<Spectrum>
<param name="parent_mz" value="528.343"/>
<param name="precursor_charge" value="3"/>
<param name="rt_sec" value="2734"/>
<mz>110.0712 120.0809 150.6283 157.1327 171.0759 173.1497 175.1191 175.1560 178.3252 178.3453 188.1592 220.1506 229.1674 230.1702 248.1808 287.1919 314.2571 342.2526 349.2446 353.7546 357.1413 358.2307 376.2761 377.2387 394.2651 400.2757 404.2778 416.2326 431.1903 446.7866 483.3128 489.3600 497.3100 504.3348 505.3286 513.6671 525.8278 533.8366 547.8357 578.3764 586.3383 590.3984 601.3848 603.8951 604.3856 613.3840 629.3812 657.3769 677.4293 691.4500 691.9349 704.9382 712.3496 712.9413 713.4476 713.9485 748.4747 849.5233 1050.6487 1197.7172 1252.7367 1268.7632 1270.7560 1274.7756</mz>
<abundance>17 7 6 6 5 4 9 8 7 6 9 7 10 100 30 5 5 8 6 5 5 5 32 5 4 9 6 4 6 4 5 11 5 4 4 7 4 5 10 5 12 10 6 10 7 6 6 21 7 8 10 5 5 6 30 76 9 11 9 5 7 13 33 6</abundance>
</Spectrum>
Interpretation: (+229.16)-FK(+229.16)TGTTLK(+229.16) (0.99)
Chemical formula: C65[13C]12H130N13[15N]3O18 | Theoretical neutral mass: 1582.0063 Da | Cleavages seen: 7 of 7 | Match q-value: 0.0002 | Species: Homo sapiens | Order not shown by the fragments: none
Peak labels: 120.0809 [imm F], 230.1702 [cleaved tag], 287.1919 [y3-NH3^2], 349.2446 [a1], 376.2761 [y1], 377.2387 [b1], 446.7866 [b4^2], 489.3600 [y2], 497.3100 [b5^2], 547.8357 [b6^2], 603.8951 [y7^2], 691.4500 [y4], 748.4747 [y5], 849.5233 [y6]

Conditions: organism=Homo sapiens. Recorded for this sample: material: lower extremity artery. Proteins were proteolysed with trypsin. The mass spectrometer used was TripleTOF 5600, with HCD as the fragmentation method.